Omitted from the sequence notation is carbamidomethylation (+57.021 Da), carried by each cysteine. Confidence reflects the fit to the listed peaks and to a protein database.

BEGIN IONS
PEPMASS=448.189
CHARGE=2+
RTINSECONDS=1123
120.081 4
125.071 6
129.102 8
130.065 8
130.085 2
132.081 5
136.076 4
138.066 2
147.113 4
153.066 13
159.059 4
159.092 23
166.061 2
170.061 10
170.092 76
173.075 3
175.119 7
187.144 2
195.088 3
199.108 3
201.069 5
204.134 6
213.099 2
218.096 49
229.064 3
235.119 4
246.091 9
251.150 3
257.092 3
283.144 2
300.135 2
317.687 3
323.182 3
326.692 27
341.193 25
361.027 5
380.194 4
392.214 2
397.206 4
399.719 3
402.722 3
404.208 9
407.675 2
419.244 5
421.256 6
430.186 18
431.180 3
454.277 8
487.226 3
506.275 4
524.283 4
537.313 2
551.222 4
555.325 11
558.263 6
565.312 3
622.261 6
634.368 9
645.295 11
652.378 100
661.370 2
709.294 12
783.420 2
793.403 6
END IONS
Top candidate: WSANM(+15.99)DR
Estimated confidence: 0.90
Elemental formula: C36H54N12O13S; Share of listed intensity explained: 12%; Backbone bonds with an ion: 4 of 6; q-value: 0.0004
Peaks accounted for:
159.09 → imm. W
175.12 → y1
487.23 → y4-CH4SO
551.22 → y4
558.26 → y5-CH4SO
622.26 → y5
645.30 → y6-CH4SO
709.29 → y6

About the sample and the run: Source species: Dicentrarchus labrax. Conditions of this sample: material: blood serum. Digestion enzyme: trypsin. Instrument: Orbitrap Exploris 480.